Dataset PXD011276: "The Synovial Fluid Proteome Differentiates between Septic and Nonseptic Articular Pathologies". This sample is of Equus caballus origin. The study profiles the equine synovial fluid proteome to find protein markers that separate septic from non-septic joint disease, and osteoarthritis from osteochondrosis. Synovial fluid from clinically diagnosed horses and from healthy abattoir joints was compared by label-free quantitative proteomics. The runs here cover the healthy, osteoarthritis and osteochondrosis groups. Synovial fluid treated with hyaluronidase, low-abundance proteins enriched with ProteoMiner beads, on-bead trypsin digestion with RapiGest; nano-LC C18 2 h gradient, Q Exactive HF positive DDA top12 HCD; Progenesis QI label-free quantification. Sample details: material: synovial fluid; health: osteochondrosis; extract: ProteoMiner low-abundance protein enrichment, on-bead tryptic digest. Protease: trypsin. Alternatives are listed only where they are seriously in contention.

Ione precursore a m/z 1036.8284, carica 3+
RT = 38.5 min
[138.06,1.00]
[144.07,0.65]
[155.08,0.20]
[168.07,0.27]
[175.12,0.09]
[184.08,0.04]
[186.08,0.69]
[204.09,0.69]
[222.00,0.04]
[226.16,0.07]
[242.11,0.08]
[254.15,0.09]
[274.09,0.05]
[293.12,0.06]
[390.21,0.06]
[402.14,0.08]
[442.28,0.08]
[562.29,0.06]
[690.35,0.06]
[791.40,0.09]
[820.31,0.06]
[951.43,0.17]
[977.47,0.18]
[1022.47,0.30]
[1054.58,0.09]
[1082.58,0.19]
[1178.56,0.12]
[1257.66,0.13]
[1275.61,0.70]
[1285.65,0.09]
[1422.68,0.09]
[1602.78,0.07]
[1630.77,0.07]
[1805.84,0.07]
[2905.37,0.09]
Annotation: 175.12: y1+, 390.21: y4+, 562.29: y6+, 690.35: y7+, 791.40: y8+, 951.43: y9+, 1022.47: y10+, 1178.56: y12+, 1275.61: y13+, 1422.68: y14+, 442.28: b4+, 1082.58: b10+, 1630.77: b15+, 1054.58: a10+, 1602.78: a15+, 138.06: HexNAc fragment, 144.07: HexNAc fragment, 168.07: HexNAc-2H2O, 186.08: HexNAc-H2O, 204.09: HexNAc, 2905.37: Y0+, 155.08: int. PG, 242.11: int. PGS, 254.15: int. PGV, 402.14: int. PGSC[Carbamidomethyl]
Putative IDs:
- VSVRPLAQC[Carbamidomethyl]APGSC[Carbamidomethyl]FPGVAC[Carbamidomethyl]TQTASGAR plus O-linked sugar of composition HexNAc1 (+203.079 Da), site not determined, probability 90%
Precursor neutral mass: 3107.463 Da